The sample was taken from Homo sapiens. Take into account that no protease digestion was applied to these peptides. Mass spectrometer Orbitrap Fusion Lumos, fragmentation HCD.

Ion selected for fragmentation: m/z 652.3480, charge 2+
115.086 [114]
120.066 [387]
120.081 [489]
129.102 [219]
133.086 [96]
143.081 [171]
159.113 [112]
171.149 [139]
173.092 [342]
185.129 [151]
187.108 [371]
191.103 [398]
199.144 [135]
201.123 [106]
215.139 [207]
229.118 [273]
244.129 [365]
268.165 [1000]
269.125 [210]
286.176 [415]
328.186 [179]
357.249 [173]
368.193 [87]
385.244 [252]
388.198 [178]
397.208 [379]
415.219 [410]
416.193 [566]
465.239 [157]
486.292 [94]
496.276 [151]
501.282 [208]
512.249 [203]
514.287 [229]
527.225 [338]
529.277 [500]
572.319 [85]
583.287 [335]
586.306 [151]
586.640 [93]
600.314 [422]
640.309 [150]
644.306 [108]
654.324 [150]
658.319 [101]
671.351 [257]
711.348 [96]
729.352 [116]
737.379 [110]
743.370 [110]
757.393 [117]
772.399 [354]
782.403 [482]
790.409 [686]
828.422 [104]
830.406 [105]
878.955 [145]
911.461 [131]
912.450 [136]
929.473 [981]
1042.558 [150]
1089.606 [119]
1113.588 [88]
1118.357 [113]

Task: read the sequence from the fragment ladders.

The neutral mass of the precursor (m/z 652.3480, 2+) is 1302.681 Da.

y series from the C-terminal end, starting value H2O + H+ (19.018):
y1 120.066: +101.048 = T
y2 191.103: +71.037 = A
y ion 790.409: +599.306 = a gap, not read here
Step from the final y ion to the whole peptide (MH+): 513.28 = a gap, not read here

Here is the b series, read from the N-terminus and starting from a proton (1.007):
b2 187.108: +186.101 = a gap, perhaps S + V
b3 286.176: +99.068 = V
b4 385.244: +99.068 = V
b5 514.287: +129.043 = E
b ion 782.403: +268.116 = a gap, perhaps H + M
b ion 929.473: +147.070 = F
b ion 1042.558: +113.085 = L/I
b ion 1113.588: +71.030 = A
Spacing between the final b ion and MH+ minus water: 172.09 = a gap, perhaps A + T

Reading, N- to C-terminus: <gap 186.101>VVE<gap 268.116>FLAAT (unresolved stretches are given as masses). L = Leu or Ile.

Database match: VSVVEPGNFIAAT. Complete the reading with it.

186.101 = VS (calculated 186.100)
268.116 = PGN (calculated 268.117)
Whole peptide: calculated 1302.682 Da, measured 1302.681.

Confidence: 0.99
Peak assignments:
| m/z | ion |
|---|---|
| 115.086 | int. AA-CO |
| 120.066 | y1 |
| 120.081 | Imm-F |
| 143.081 | int. AA |
| 159.113 | a2 |
| 171.149 | int. VV-CO |
| 173.092 | y2-H2O |
| 185.129 | int. IA |
| 187.108 | b2 |
| 191.103 | y2 |
| 199.144 | int. VV |
| 201.123 | int. VE-CO |
| 229.118 | int. VE |
| 244.129 | y3-H2O |
| 268.165 | b3-H2O |
| 269.125 | int. PGN |
| 286.176 | b3 |
| 328.186 | int. VVE |
| 357.249 | a4 |
| 385.244 | b4 |
| 415.219 | int. SVVE |
| 416.193 | int. PGNF |
| 486.292 | a5 |
| 496.276 | b5-H2O |
| 514.287 | b5 |
| 529.277 | int. PGNFI |
| 600.314 | int. PGNFIA |
| 772.399 | y8-H2O |
| 782.403 | b8 |
| 790.409 | y8 |
| 911.461 | b9-H2O |
| 912.450 | b9-NH3 |
| 929.473 | b9 |
| 1042.558 | b10 |
| 1113.588 | b11 |